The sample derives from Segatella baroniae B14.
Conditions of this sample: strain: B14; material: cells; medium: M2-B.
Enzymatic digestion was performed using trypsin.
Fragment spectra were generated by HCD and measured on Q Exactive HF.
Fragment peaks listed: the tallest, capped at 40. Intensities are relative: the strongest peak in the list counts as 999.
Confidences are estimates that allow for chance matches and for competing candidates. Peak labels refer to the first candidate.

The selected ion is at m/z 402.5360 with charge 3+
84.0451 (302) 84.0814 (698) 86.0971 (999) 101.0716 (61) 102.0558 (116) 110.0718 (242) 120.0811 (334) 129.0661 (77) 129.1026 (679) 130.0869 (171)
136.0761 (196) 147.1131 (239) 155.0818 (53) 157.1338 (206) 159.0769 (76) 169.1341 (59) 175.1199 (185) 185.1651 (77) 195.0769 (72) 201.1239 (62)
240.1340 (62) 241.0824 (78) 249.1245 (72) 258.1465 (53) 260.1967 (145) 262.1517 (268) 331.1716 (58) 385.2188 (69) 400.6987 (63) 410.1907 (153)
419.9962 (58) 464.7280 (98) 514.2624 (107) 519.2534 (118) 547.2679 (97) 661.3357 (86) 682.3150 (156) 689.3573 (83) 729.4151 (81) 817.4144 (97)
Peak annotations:
imm(L/I)	86.0971
y2+	262.1517
imm(H)	110.0718
a2+	157.1338
imm(Y)	136.0761
y1+	175.1199
y6+	682.3150
y7++	410.1907
y5+	519.2534
Top hit: ALTTHYAADSR - 0.99
Mods: none | Theoretical neutral mass: 1204.5836 Da | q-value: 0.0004 | Protein: Outer membrane protein beta-barrel domain-containing protein (PBR_0800, D8E0H5) | Order not fixed by the main ion series: A1-T4, A7-D9